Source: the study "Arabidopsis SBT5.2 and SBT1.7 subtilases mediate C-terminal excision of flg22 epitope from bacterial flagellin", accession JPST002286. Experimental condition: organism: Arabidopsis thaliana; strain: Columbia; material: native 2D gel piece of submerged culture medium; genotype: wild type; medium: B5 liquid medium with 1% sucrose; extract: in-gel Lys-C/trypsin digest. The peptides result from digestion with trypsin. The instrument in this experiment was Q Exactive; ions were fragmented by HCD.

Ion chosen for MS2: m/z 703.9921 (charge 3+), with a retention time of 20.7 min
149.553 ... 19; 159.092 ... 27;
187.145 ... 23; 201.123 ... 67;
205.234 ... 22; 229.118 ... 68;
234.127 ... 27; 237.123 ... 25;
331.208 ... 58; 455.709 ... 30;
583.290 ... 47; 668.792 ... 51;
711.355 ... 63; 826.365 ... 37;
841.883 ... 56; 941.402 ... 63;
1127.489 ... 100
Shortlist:
1. VEAQGGIGGDVWDDGAHDGVR | 0.90
Calculated mass: 2108.9512 Da
Error: +1.6 ppm
Share of listed intensity explained: 75%
Bond coverage: 8 of 20
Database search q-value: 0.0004
Peak assignments:
- 1127.49: y10
- 229.12: b2
- 201.12: a2
- 941.40: y9
- 711.36: y7
- 331.21: y3
- 841.88: y17++
- 583.29: y5
- 826.37: y8
- 159.09: immonium W